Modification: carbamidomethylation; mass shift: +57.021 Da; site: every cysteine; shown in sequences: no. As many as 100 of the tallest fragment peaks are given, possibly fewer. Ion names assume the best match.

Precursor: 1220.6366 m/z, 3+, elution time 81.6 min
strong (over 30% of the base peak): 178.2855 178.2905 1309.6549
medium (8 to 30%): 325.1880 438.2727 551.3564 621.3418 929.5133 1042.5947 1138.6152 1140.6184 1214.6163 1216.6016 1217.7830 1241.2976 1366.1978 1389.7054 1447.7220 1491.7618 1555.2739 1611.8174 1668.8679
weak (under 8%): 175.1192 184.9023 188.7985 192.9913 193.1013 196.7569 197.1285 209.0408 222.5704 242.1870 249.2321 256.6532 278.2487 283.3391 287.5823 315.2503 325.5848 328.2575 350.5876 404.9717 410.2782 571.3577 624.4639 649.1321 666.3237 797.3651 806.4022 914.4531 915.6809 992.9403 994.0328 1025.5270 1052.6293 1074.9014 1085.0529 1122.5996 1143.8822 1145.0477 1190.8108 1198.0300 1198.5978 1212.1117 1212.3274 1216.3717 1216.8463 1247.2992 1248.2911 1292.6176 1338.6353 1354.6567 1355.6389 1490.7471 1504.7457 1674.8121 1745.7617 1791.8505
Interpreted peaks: 197.1285 b2+, 325.1880 b3+, 410.2782 a4+, 438.2727 b4+, 551.3564 b5+, 666.3237 y6+, 797.3651 y7+, 929.5133 b8+, 1042.5947 b9+, 1122.5996 y10+, 1309.6549 y23++, 1366.1978 y24++, 1447.7220 y25++, 1504.7457 y26++, 1555.2739 y27++, 1611.8174 y28++
Proposed peptides:
1) PVQIITNYLPLANYLIDQEHDSVIIMGGQYNK (90%)
PTMs: none | Theoretical neutral mass: 3658.8705 Da | Mass error: +4.8 ppm | Species: Escherichia coli | Precursor neutral mass: 3658.888 Da

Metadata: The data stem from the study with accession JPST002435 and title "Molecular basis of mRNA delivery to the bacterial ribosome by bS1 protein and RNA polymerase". The biological source of the sample is Escherichia coli. Proteins were proteolysed with trypsin. MS2 spectra: HCD, acquired on Orbitrap Fusion Lumos.